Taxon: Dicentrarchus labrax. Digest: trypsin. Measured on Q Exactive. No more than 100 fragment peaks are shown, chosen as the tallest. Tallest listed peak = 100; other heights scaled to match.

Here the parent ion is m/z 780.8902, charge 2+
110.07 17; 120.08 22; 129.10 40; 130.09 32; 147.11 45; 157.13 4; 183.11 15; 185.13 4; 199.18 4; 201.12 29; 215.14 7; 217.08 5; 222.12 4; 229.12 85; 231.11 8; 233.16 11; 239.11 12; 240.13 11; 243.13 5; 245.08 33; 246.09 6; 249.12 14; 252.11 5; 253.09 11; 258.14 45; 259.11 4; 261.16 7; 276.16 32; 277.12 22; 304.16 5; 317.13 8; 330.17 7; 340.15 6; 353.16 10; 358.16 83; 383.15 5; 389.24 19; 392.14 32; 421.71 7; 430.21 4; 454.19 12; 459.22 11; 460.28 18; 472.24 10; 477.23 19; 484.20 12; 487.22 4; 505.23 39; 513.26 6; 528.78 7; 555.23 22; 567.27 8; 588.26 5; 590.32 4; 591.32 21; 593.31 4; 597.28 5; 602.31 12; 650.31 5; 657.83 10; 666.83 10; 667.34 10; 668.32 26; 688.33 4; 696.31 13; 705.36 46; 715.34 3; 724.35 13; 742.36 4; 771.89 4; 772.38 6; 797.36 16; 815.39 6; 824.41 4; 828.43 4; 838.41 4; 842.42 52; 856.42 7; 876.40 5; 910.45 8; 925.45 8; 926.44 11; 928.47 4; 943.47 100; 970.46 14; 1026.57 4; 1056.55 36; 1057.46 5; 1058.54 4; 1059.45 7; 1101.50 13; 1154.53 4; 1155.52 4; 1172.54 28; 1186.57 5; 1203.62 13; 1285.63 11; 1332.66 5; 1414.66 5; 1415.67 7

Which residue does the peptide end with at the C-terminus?
It is lysine (K).

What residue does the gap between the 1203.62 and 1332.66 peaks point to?
The two peaks differ by 129.04; this matches glutamate (E), residue mass 129.04.

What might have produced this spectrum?
LDEFITHNMALEK 99%

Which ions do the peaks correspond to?
y8 = 943.47 | b2 = 229.12 | b3 = 358.16 | y7 = 842.42 | y6 = 705.36 | y1 = 147.11 | y2-H2O = 258.14 | y1-H2O = 129.10 | b4 = 505.23 | y9 = 1056.55 | int. DE = 245.08 | y2 = 276.16 | int. DEF = 392.14 | y1-NH3 = 130.09 | a2 = 201.12 | b10 = 1172.54 | int. EF = 277.12 | F immonium = 120.08 | y5 = 591.32 | y3 = 389.24 | a4 = 477.23 | y4 = 460.28 | H immonium = 110.07 | b8 = 970.46 | int. EF-CO = 249.12 | b9 = 1101.50 | y10 = 1203.62 | y12 2+ = 724.35 | int. THNM = 484.20 | int. HNMA = 454.19 | int. TH = 239.11 | y10 2+ = 602.31 | int. FI-CO = 233.16 | y8-NH3 = 926.44 | b11 = 1285.63 | y11 2+ 13C = 667.34 | y11 2+ = 666.83 | int. THN = 353.16 | y11-H2O 2+ = 657.83 | y8 2+ = 472.24 | int. NMA = 317.13 | y8-H2O = 925.45 | b7 = 856.42 | int. IT = 215.14 | a3 = 330.17 | int. FI = 261.16 | y7 2+ = 421.71 | b12 13C = 1415.67 | y9 2+ = 528.78 | b3-H2O = 340.15 | precursor-NH3 2+ = 772.38 | int. NM = 246.09 | int. HN = 252.11 | b12 = 1414.66 | y11 = 1332.66 | int. HNM = 383.15 | int. DE-CO = 217.08 | int. LE = 243.13 | precursor-H2O 2+ = 771.89 | int. EF-H2O = 259.11 | y7-H2O = 824.41 | b10-H2O 13C = 1155.52 | b7-H2O = 838.41 | y6-NH3 = 688.33 | int. AL = 185.13 | int. NMAL = 430.21 | b4-H2O = 487.22 | a7 = 828.43 | b10-H2O = 1154.53 | int. AL-CO = 157.13 | y10-H2O 2+ = 593.31 | y12-H2O 2+ = 715.34

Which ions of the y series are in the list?
y1, y2, y3, y4, y5, y6, y7, y8, y9, y10, y11 and y12.

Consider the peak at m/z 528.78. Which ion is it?
m/z 528.78 is identified as y9 2+, representing the last 9 residues (ITHNMALEK), charge 2+.